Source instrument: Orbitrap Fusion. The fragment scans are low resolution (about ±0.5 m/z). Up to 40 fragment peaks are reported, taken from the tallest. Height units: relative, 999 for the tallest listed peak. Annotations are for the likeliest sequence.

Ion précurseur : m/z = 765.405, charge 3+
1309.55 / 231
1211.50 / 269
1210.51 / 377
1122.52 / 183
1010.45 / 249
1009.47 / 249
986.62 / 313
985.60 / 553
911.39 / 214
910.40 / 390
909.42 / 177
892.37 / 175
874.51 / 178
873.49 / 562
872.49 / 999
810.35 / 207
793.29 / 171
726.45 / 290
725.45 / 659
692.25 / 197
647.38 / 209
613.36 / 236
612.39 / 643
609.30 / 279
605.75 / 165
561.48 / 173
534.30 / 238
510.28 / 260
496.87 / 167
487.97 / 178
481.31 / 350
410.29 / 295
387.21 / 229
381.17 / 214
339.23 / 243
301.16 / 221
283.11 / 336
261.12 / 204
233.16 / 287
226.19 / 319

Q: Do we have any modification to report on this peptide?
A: Yes. Mods: a heavy SILAC label on K21.

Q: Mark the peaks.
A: 226.19 y2, 283.11 b3-H2O, 301.16 b3, 339.23 y3, 381.17 b4-NH3, 410.29 y4, 481.31 y5, 561.48 b10-H2O^2, 605.75 b11^2, 612.39 y6, 613.36 y6+i, 725.45 y7, 726.45 y7+i, 793.29 b7-NH3, 810.35 b7, 872.49 y8, 873.49 y8+i, 892.37 b8-NH3, 909.42 b8, 985.60 y9, 986.62 y9+i, 1010.45 b9, 1210.51 b11, 1211.50 b11+i, 1309.55 b12

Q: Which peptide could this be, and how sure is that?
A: EGNPPWEVTEAVLFIMAAIAK(+8.01) 99%

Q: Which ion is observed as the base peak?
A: m/z 872.49 is identified as y8, representing the last 8 residues (FIMAAIAK), charge 1+.